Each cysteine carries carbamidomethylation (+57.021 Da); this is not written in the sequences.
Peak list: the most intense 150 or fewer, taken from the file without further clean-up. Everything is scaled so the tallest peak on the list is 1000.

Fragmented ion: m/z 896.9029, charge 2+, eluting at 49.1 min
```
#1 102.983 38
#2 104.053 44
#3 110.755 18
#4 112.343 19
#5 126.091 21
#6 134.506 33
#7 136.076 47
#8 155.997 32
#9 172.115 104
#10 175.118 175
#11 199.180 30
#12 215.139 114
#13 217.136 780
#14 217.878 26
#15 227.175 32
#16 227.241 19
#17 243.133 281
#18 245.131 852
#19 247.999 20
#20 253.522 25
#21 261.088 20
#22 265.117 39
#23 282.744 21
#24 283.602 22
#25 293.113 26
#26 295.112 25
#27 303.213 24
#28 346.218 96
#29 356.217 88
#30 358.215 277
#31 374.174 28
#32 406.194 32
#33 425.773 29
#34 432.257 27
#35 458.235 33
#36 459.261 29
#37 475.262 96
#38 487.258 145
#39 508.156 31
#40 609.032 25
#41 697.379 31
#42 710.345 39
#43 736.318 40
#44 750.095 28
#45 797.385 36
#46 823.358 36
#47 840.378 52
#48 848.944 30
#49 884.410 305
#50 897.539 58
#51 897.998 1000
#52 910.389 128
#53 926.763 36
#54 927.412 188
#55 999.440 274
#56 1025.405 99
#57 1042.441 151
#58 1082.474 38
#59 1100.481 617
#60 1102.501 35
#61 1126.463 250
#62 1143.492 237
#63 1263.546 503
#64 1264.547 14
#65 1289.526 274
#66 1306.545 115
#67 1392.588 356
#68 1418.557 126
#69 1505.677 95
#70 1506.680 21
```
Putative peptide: MLLEYTDSSYDEK[Carbamyl]R (prob. 0.85)
Mods: carbamylation on K13
Formula: C76H117N19O29S
Error: -4.1 ppm
Backbone bonds with an ion: 10 of 13
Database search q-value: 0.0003
Source protein: Glutathione S-transferase Mu 1 (Gstm1, P10649)
Location: 19-32
Species: Mus musculus
Precursor neutral mass: 1791.791 Da
Identified fragments:
| m/z | ion |
|---|---|
| 175.12 | y_1 |
| 346.22 | y_2 |
| 475.26 | y_3 |
| 840.38 | y_6 |
| 927.41 | y_7 |
| 1042.44 | y_8 |
| 1143.49 | y_9 |
| 1306.55 | y_10 |
| 245.13 | b_2 |
| 358.22 | b_3 |
| 487.26 | b_4 |
| 458.24 | y_3-NH3 |
| 736.32 | y_5-NH3 |
| 823.36 | y_6-NH3 |
| 910.39 | y_7-NH3 |
| 1025.41 | y_8-NH3 |
| 1126.46 | y_9-NH3 |
| 1289.53 | y_10-NH3 |
| 1418.56 | y_11-NH3 |
| 217.14 | a_2 |
| 459.26 | a_4 |
| 199.18 | internal-LL-CO |
| 215.14 | internal-LE-CO |
| 227.18 | internal-LL |
| 243.13 | internal-LE |
| 265.12 | internal-YT |
| 293.11 | internal-EY |
| 356.22 | internal-LLE |
| 406.19 | internal-LEY |
| 104.05 | immonium M |
| 136.08 | immonium Y |

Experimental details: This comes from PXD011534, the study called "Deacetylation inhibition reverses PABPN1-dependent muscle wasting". The sample material stems from Mus musculus. Muscle protein reduced (DTT), alkylated (IAA), trypsin-digested; acetyl-lysine peptides enriched with PTMScan immunoaffinity beads, C18 cleanup; one-hour gradient on Q Exactive HF, technical duplicates. The sample: genotype: PABPN1 knockdown (shRNA); extract: acetyl-lysine peptide enrichment. Protease for the digest: trypsin.